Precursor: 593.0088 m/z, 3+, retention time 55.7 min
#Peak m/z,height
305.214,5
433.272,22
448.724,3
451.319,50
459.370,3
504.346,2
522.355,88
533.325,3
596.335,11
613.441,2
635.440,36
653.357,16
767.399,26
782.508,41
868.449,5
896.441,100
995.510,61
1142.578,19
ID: (+304.21)-QYGNEVFLAK(+304.21) - confident, 99%
Mods: a TMTpro tag on the N-terminus and a TMTpro tag on K10
Molecular formula: C70[13C]14H131N15[15N]4O22
Monoisotopic mass: 1776.0067 Da
Precursor mass error: -1.2 ppm
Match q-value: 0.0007
Neutral mass: 1776.005 Da
Explained peaks: 451.319 y1+ | 522.355 y2+ | 635.440 y3+ | 782.508 y4+ | 433.272 b1+ | 596.335 b2+ | 653.357 b3+ | 767.399 b4+ | 896.441 b5+ | 995.510 b6+ | 1142.578 b7+ | 504.346 y2-H2O+ | 868.449 a5+ | 305.214 intact tag

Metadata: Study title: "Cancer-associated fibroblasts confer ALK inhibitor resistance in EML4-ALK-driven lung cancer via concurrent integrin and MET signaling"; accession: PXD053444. organism=Homo sapiens. The study asks how cancer-associated fibroblasts make EML4-ALK-driven non-small cell lung cancer cells resistant to ALK kinase inhibitors. Cell-type-specific labelling with amino acid precursors (CTAP) was combined with TMTpro 16-plex expression proteomics to compare cancer cells in monoculture and in coculture with fibroblasts, treated with vehicle (DMSO) or an ALK inhibitor, with 4 replicates each. All runs here are high-pH fractions of one multiplexed pool. The sample: run type: fraction series; extract: whole proteome (no phospho-enrichment); tmt channels: vehicle (DMSO) or ALK inhibitor (AL1), monoculture or coculture with fibroblasts, 4 replicates each; fraction: 17. The digesting enzyme was trypsin. Acquired on Q Exactive.